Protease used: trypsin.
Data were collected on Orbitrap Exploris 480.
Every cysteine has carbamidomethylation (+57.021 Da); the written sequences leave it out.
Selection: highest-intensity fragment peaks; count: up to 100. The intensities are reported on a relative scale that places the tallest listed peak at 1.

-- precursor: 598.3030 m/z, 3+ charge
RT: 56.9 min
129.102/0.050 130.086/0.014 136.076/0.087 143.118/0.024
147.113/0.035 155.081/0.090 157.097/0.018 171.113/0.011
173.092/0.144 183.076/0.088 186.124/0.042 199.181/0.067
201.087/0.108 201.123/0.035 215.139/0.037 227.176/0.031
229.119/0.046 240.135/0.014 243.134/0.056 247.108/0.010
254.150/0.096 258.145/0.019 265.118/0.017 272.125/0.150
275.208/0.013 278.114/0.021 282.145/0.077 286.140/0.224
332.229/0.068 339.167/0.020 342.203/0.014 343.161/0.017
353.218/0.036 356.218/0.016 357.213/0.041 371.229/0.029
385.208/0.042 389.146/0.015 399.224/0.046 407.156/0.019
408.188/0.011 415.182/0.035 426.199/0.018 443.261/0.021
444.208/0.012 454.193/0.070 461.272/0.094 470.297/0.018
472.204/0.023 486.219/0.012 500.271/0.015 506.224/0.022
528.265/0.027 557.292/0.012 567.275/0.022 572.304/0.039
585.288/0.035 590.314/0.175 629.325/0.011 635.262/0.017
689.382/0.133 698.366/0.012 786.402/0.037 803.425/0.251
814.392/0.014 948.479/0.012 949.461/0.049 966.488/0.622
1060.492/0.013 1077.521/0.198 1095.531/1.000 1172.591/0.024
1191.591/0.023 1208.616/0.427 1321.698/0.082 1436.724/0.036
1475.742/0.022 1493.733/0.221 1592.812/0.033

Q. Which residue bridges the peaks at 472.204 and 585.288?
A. Delta = 113.084; match: leucine or isoleucine (L/I) (residue mass 113.084).

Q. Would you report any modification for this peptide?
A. No, none to report.

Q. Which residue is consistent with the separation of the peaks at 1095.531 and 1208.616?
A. Subtraction gives 113.085, which matches the residue mass of leucine or isoleucine (L/I) (113.084).

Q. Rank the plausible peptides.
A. EAVGDLIEYNVEEGKK
Probability correct: 99%
Also possible: none close

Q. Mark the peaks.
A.
m/z 129.102: y1-H2O
m/z 130.086: y1-NH3
m/z 136.076: immonium Y
m/z 143.118: internal-AV-CO
m/z 147.113: y1
m/z 157.097: internal-VG
m/z 171.113: internal-AV
m/z 173.092: a2
m/z 183.076: b2-H2O
m/z 186.124: internal-GK
m/z 199.181: internal-LI-CO
m/z 201.087: b2
m/z 201.123: internal-DL-CO
m/z 215.139: internal-IE-CO
m/z 227.176: internal-LI
m/z 229.119: internal-DL
m/z 243.134: internal-IE
m/z 272.125: internal-VGD
m/z 275.208: y2
m/z 278.114: internal-YN
m/z 282.145: b3-H2O
m/z 286.140: internal-GDL
m/z 332.229: y3
m/z 339.167: b4-H2O
m/z 342.203: internal-DLI
m/z 343.161: internal-NVE
m/z 356.218: internal-LIE
m/z 385.208: internal-VGDL
m/z 389.146: internal-EYN-H2O
m/z 399.224: internal-GDLI
m/z 407.156: internal-EYN
m/z 415.182: internal-VEEG
m/z 443.261: y4-H2O
m/z 444.208: a5
m/z 454.193: b5-H2O
m/z 461.272: y4
m/z 472.204: b5
m/z 506.224: internal-EYNV
m/z 557.292: a6
m/z 567.275: b6-H2O
m/z 572.304: y5-H2O
m/z 585.288: b6
m/z 590.314: y5
m/z 689.382: y6
m/z 698.366: b7
m/z 786.402: y7-NH3
m/z 803.425: y7
m/z 948.479: y8-H2O
m/z 949.461: y8-NH3
m/z 966.488: y8
m/z 1077.521: y9-H2O
m/z 1095.531: y9
m/z 1191.591: y10-NH3
m/z 1208.616: y10
m/z 1321.698: y11
m/z 1436.724: y12
m/z 1475.742: y13-H2O
m/z 1592.812: y14

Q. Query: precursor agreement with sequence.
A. The theoretical m/z is 598.3036, which gives an error of -1.1 ppm.